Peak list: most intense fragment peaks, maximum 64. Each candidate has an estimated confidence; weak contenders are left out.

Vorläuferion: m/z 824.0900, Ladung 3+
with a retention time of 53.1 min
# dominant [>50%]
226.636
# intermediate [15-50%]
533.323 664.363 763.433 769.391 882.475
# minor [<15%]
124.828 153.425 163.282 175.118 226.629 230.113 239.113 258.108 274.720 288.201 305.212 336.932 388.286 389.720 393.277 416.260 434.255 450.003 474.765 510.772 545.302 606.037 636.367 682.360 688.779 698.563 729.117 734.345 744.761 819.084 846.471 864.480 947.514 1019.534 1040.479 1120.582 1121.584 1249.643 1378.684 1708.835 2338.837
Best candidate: (tmtpro)-EVMVTTQEQTHISHEQIR, high
Chemical formula: C98[13C]7H173N29[15N]2O35S; Mass error: -5.1 ppm; Intensity explained: 55%; Bonds covered: 14 of 17; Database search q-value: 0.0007; Protein's organism: Mus musculus; Residues the ladder does not order: T6-Q9
Ion assignments: y(6) 769.39 | y(7) 882.48 | b(3) 664.36 | b(4) 763.43 | b(2) 533.32 | y(8) 1019.53 | y(1) 175.12 | b(1) 434.26 | y(9) iso1 1121.58 | y(9) 1120.58 | b(5) 864.48 | y(5) 682.36 | y(3) 416.26 | internal-QE 258.11 | y(4) 545.30 | b(6)-18 947.51 | a(3) 636.37 | internal-TQ 230.11 | y(2) 288.20 | intact tag 305.21 | b(5)-18 846.47 | internal-TH 239.11

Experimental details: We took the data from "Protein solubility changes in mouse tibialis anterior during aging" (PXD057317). This sample is of Mus musculus origin. The study examines age-related changes in protein solubility (the insoluble proteome) in mouse tibialis anterior muscle. Soluble and insoluble tissue fractions from mice of different ages were labelled with 18-plex TMT, pooled, and fractionated before LC-MS/MS. Conditions of this sample: material: tibialis anterior muscle; fraction: 42. The peptides result from digestion with trypsin. Instrument = Orbitrap Exploris 480; fragmentation = HCD.